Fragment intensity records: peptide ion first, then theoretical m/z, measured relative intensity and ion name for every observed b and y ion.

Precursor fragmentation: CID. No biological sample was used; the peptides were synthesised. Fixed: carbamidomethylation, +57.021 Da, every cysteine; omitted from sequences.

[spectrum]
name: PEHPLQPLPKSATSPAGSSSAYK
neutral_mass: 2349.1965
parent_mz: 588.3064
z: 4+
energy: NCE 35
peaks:
227.10 <1> <b2+>
278.14 <1> <y5++>
287.65 <1> <b5++>
310.18 <1> <y2+>
321.66 <1> <y6++>
350.17 <2> <y7++>
351.68 <12> <b6++>
364.16 <2> <b3+>
381.21 <1> <y3+>
385.69 <1> <y8++>
400.21 <5> <b7++>
432.58 <1> <b12+++>
434.21 <50> <y9++>
447.89 <1> <y14+++>
456.75 <25> <b8++>
461.21 <1> <b4+>
466.26 <1> <b13+++>
468.25 <5> <y4+>
477.73 <7> <y10++>
480.24 <1> <y15+++>
495.27 <9> <b14+++>
505.28 <1> <b9++>
527.62 <24> <b15+++>
528.25 <24> <y11++>
550.29 <5> <y17+++>
551.30 <35> <b16+++>
555.28 <8> <y5+>
563.77 <1> <y12++>
569.32 <3> <b10++>
570.31 <15> <b17+++>
574.30 <8> <b5+>
599.32 <3> <b18+++>
607.29 <1> <y13++>
612.84 <1> <b11++>
628.33 <1> <b19+++>
642.31 <9> <y6+>
648.36 <1> <b12++>
657.34 <2> <b20+++>
663.02 <4> <y20+++>
671.34 <1> <y14++>
699.33 <52> <y7+>
702.36 <9> <b6+>
708.71 <1> <y21+++>
719.86 <16> <y15++>
735.37 <2> <b22+++>
742.40 <100> <b14++>
770.37 <11> <y8+>
776.40 <1> <y16++>
790.93 <1> <b15++>
799.41 <1> <b7+>
824.93 <15> <y17++>
826.44 <12> <b16++>
854.95 <4> <b17++>
867.42 <6> <y9+>
888.96 <1> <y18++>
898.47 <1> <b18++>
912.49 <2> <b8+>
945.50 <1> <y19++>
954.45 <1> <y10+>
1009.55 <1> <b9+>
1021.02 <1> <b21++>
1055.50 <1> <y11+>
1062.56 <1> <y21++>
1102.55 <1> <b22++>
1213.57 <1> <y13+>
1396.76 <1> <b13+>

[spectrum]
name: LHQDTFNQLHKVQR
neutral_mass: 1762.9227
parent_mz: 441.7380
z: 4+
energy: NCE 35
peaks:
126.08 <1> <b2++>
152.09 <1> <y2++>
175.12 <1> <y1+>
177.45 <1> <y4+++>
190.11 <1> <b3++>
201.63 <1> <y3++>
223.14 <1> <y5+++>
247.62 <1> <b4++>
251.15 <12> <b2+>
265.67 <4> <y4++>
298.15 <10> <b5++>
303.18 <3> <y2+>
303.52 <3> <y7+++>
334.20 <9> <y5++>
341.53 <9> <y8+++>
371.68 <2> <b6++>
379.21 <3> <b3+>
390.56 <31> <y9+++>
390.75 <31> <y6++>
402.25 <3> <y3+>
424.24 <18> <y10+++>
428.70 <12> <b7++>
454.77 <10> <y7++>
454.90 <10> <b11+++>
462.58 <1> <y11+++>
487.92 <1> <b12+++>
492.73 <2> <b8++>
494.24 <11> <b4+>
505.27 <12> <y12+++>
511.80 <100> <y8++>
530.34 <2> <y4+>
530.61 <2> <b13+++>
549.27 <1> <b9++>
550.95 <11> <y13+++>
585.33 <38> <y9++>
595.28 <17> <b5+>
617.80 <1> <b10++>
635.85 <3> <y10++>
667.40 <2> <y5+>
681.85 <1> <b11++>
693.37 <1> <y11++>
731.38 <1> <b12++>
742.35 <6> <b6+>
757.40 <1> <y12++>
780.48 <1> <y6+>
856.39 <1> <b7+>
984.45 <1> <b8+>
1097.54 <1> <b9+>

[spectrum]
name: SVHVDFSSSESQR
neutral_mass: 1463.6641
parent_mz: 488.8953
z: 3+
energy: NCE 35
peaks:
175.12 <9> <y1+>
187.11 <2> <b2+>
212.12 <1> <b4++>
260.13 <4> <y4++>
303.65 <39> <y5++>
324.17 <2> <b3+>
343.17 <4> <b6++>
347.16 <40> <y6++>
386.68 <30> <b7++>
390.21 <100> <y3+>
390.68 <100> <y7++>
430.20 <39> <b8++>
473.72 <26> <b9++>
519.25 <48> <y4+>
538.24 <44> <b10++>
538.26 <44> <b5+>
571.26 <1> <y10++>
581.75 <11> <b11++>
606.28 <39> <y5+>
639.79 <8> <y11++>
645.78 <11> <b12++>
685.33 <10> <b6+>
689.32 <1> <y12++>
693.32 <23> <y6+>
772.36 <28> <b7+>
780.35 <1> <y7+>
859.39 <15> <b8+>
927.42 <1> <y8+>
946.43 <3> <b9+>
1075.47 <1> <b10+>

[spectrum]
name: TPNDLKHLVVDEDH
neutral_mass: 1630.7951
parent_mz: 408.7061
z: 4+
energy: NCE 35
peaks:
136.06 <1> <y2++>
156.08 <3> <y1+>
199.11 <2> <b2+>
258.09 <2> <y4++>
269.48 <1> <b7+++>
271.10 <4> <y2+>
307.62 <24> <y5++>
313.15 <1> <b3+>
335.18 <1> <b6++>
340.19 <25> <b9+++>
357.16 <2> <y6++>
373.22 <10> <b10+++>
400.15 <7> <y3+>
402.22 <58> <y10+++>
403.71 <1> <b7++>
411.56 <1> <b11+++>
413.70 <1> <y7++>
428.18 <30> <b4+>
454.57 <4> <b12+++>
460.25 <32> <b8++>
478.57 <10> <y12+++>
482.23 <2> <y8++>
492.92 <5> <b13+++>
509.79 <45> <b9++>
510.92 <100> <y13+++>
515.17 <23> <y4+>
541.26 <1> <b5+>
546.28 <2> <y9++>
559.32 <3> <b10++>
602.82 <1> <y10++>
614.24 <45> <y5+>
660.33 <1> <y11++>
669.36 <1> <b6+>
681.36 <1> <b12++>
713.31 <1> <y6+>
717.35 <1> <y12++>
806.42 <1> <b7+>
826.39 <1> <y7+>
919.50 <1> <b8+>
963.45 <1> <y8+>

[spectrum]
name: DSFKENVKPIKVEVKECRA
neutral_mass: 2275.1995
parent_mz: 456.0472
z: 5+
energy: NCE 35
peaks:
203.07 <8> <b2+>
246.16 <2> <y2+>
254.80 <1> <y6+++>
268.12 <2> <y4++>
304.14 <2> <b5++>
330.84 <20> <y8+++>
332.17 <7> <y5++>
349.18 <5> <b9+++>
350.13 <3> <b3+>
361.16 <6> <b6++>
373.54 <4> <y9+++>
381.70 <25> <y6++>
386.88 <3> <b10+++>
406.19 <13> <y3+>
411.23 <27> <y10+++>
429.57 <24> <b11+++>
443.58 <98> <y11+++>
478.23 <11> <b4+>
486.28 <11> <y12+++>
495.76 <17> <y8++>
519.30 <100> <y13+++>
523.27 <7> <b9++>
535.23 <23> <y4+>
538.63 <9> <b14+++>
557.32 <10> <y14+++>
559.80 <15> <y9++>
579.81 <10> <b10++>
581.33 <11> <b15+++>
600.33 <9> <y15+++>
607.27 <5> <b5+>
616.34 <4> <y10++>
624.35 <4> <b16+++>
643.03 <10> <y16+++>
643.86 <19> <b11++>
663.32 <3> <y5+>
664.87 <23> <y11++>
677.69 <6> <b17+++>
692.05 <2> <y17+++>
693.39 <1> <b12++>
721.06 <2> <y18+++>
721.32 <2> <b6+>
728.92 <1> <y12++>
729.72 <1> <b18+++>
762.39 <2> <y6+>
778.45 <1> <y13++>
807.45 <1> <b14++>
820.38 <4> <b7+>
835.47 <1> <y14++>
871.50 <1> <b15++>
891.44 <1> <y7+>
900.00 <1> <y15++>
948.48 <1> <b8+>
1016.03 <1> <b17++>
1037.58 <1> <y17++>
1118.60 <1> <y9+>
1158.62 <1> <b10+>

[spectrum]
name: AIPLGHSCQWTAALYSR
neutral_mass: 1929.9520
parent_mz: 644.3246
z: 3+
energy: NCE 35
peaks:
185.13 <1> <b2+>
213.11 <1> <y3++>
262.15 <3> <y2+>
269.65 <1> <y4++>
282.18 <1> <b3+>
295.18 <1> <b6++>
305.17 <1> <y5++>
340.69 <1> <y6++>
391.21 <1> <y7++>
395.27 <1> <b4+>
425.21 <14> <y3+>
452.29 <1> <b5+>
482.74 <1> <b9++>
484.25 <2> <y8++>
538.30 <10> <y4+>
548.28 <1> <y9++>
575.78 <7> <b10++>
589.35 <1> <b6+>
609.34 <13> <y5+>
626.30 <21> <b11++>
661.82 <9> <b12++>
680.37 <9> <y6+>
697.34 <13> <b13++>
740.34 <1> <y12++>
753.88 <17> <b14++>
768.85 <2> <y13++>
781.42 <5> <y7+>
825.40 <1> <y14++>
835.41 <7> <b15++>
836.41 <1> <b8+>
873.92 <100> <y15++>
878.93 <6> <b16++>
930.46 <1> <y16++>
964.47 <1> <b9+>
967.50 <2> <y8+>
1150.55 <1> <b10+>

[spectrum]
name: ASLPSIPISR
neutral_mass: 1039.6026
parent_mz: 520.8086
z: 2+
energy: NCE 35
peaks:
159.08 <1> <b2+>
175.12 <1> <y1+>
262.15 <1> <y2+>
272.16 <4> <b3+>
293.19 <1> <y5++>
336.71 <1> <y6++>
369.21 <1> <b4+>
375.24 <1> <y3+>
385.23 <100> <y7++>
441.77 <32> <y8++>
456.25 <1> <b5+>
472.29 <24> <y4+>
485.29 <1> <y9++>
569.33 <10> <b6+>
585.37 <2> <y5+>
666.38 <1> <b7+>
672.40 <4> <y6+>
769.46 <59> <y7+>
779.47 <1> <b8+>
866.50 <1> <b9+>
882.54 <1> <y8+>
969.57 <1> <y9+>

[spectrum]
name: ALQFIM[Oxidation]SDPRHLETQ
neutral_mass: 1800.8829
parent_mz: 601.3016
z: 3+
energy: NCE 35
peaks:
185.13 <6> <b2+>
248.12 <2> <y2+>
313.19 <9> <b3+>
314.16 <2> <y5++>
377.17 <1> <y3+>
392.21 <1> <y6++>
440.74 <53> <y7++>
460.26 <5> <b4+>
490.25 <1> <y4+>
498.25 <5> <y8++>
541.76 <6> <y9++>
573.34 <4> <b5+>
588.30 <1> <b10++>
615.28 <13> <y10++>
627.31 <1> <y5+>
656.83 <1> <b11++>
671.82 <20> <y11++>
713.37 <3> <b12++>
720.37 <4> <b6+>
745.36 <82> <y12++>
777.89 <5> <b13++>
783.41 <1> <y6+>
807.41 <2> <b7+>
809.39 <100> <y13++>
828.41 <12> <b14++>
865.93 <1> <y14++>
880.46 <3> <y7+>
922.43 <9> <b8+>
995.49 <1> <y8+>
1019.49 <1> <b9+>
1082.52 <1> <y9+>
1175.59 <1> <b10+>
1229.56 <1> <y10+>
1312.65 <1> <b11+>

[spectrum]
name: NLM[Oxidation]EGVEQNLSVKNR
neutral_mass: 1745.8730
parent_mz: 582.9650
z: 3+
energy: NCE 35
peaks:
175.12 <1> <y1+>
209.13 <1> <y3++>
228.13 <5> <b2+>
289.16 <1> <y2+>
302.18 <1> <y5++>
375.17 <6> <b3+>
415.75 <1> <y7++>
417.26 <1> <y3+>
479.78 <4> <y8++>
504.21 <4> <b4+>
516.33 <1> <y4+>
544.30 <18> <y9++>
593.83 <5> <y10++>
603.36 <1> <y5+>
622.34 <29> <y11++>
660.30 <2> <b6+>
686.86 <46> <y12++>
716.44 <1> <y6+>
760.38 <100> <y13++>
786.89 <1> <b14++>
789.34 <1> <b7+>
816.92 <2> <y14++>
830.48 <1> <y7+>
917.40 <1> <b8+>
958.54 <1> <y8+>
1031.45 <1> <b9+>
1144.53 <1> <b10+>
1231.56 <1> <b11+>
1458.73 <1> <b13+>